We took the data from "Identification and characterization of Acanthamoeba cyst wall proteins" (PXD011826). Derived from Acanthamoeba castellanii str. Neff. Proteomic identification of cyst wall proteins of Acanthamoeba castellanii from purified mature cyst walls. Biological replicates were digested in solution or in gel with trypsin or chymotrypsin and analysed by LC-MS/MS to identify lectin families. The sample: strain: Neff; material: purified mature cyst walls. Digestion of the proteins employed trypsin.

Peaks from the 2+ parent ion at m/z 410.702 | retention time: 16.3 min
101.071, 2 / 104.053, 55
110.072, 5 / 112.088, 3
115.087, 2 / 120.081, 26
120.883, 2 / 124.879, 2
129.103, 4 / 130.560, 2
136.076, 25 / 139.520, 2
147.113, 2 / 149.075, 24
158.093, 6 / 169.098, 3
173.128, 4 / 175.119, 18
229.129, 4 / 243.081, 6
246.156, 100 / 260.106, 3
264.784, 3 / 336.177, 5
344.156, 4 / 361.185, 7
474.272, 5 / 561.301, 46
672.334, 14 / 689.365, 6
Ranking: {"MQSLDAR": "99%"}
Mods: none; Calculated mass: 819.3909 Da; Cleavages seen: 6 of 6; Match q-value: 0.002; Protein's organism: Acanthamoeba castellanii; Observed mass: 819.389 Da; Termini: one end was not made by the enzyme
Assigned peaks:
101.071 → imm Q
104.053 → imm M
112.088 → imm R-17
158.093 → y1-17
175.119 → y1
229.129 → y2-17
243.081 → b2-17
246.156 → y2
260.106 → b2
336.177 → y6-18^2
344.156 → y3-17
361.185 → y3
474.272 → y4
561.301 → y5
672.334 → y6-17
689.365 → y6